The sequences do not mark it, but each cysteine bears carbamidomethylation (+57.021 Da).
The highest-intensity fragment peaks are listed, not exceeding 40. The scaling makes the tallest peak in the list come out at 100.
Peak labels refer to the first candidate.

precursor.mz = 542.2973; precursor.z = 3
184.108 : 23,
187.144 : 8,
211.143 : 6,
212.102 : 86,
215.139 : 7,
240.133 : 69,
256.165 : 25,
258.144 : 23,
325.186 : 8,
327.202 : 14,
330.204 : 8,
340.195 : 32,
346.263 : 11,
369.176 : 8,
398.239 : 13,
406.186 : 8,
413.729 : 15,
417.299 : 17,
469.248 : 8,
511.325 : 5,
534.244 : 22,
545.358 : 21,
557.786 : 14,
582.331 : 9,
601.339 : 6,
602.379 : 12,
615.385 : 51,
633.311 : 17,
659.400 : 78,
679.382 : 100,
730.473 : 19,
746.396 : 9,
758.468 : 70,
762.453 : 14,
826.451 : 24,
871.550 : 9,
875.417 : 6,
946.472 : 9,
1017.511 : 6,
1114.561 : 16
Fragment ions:
- y_3, 406.186
- y_4, 534.244
- y_5, 633.311
- y_6, 746.396
- y_8, 946.472
- y_9, 1017.511
- y_10, 1114.561
- y_10++, 557.786
- b_2, 256.165
- b_3, 327.202
- b_4, 398.239
- b_5, 511.325
Best match: (carb)-VLAALPAAELVQACR
Assignment confidence: 99%
Precursor mass error: -4.1 ppm; Measured neutral mass: 1623.870 Da

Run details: The sample analysed here came from Homo sapiens. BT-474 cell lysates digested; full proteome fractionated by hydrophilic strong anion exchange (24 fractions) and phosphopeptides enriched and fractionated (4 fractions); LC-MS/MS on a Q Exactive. Conditions of this sample: strain: BT-474; material: cultured breast cancer cells; extract: full proteome, hydrophilic strong anion exchange fractionation; fraction: 4. Protease used: trypsin. Fragmentation mode: HCD.